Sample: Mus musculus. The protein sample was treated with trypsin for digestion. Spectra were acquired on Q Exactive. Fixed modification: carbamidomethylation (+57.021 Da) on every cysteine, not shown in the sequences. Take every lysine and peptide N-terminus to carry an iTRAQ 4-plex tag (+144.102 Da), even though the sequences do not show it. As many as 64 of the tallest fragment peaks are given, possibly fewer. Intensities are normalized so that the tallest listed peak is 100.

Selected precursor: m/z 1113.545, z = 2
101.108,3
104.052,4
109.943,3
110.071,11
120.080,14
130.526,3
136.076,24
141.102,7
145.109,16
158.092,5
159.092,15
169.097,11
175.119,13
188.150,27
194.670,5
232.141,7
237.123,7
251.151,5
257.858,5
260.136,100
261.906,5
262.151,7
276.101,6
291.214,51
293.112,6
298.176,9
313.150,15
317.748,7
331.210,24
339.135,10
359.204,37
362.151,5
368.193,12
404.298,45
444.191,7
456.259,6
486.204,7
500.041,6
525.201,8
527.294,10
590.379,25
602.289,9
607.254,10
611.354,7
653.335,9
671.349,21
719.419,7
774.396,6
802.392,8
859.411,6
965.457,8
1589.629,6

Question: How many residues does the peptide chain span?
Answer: Residues: 16.

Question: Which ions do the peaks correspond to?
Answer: 291.214 y1; 404.298 y2; 590.379 y3; 719.419 y4; 260.136 b1; 359.204 b2; 456.259 b3; 527.294 b4; 671.349 b6; 802.392 b7; 965.457 b8; 653.335 b6-H2O; 232.141 a1; 331.210 a2; 774.396 a7; 141.102 int. PA-CO; 169.097 int. PA; 276.101 int. SGM; 293.112 int. YE; 313.150 int. PASG; 444.191 int. PASGM; 525.201 int. MTYE; 607.254 int. PASGMY; 104.052 M immonium; 120.080 F immonium; 136.076 Y immonium; 159.092 W immonium; 145.109 cleaved tag

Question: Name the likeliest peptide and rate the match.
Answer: DVPASGMYFMTYEWLK
Confidence: 0.99
Not ruled out: none found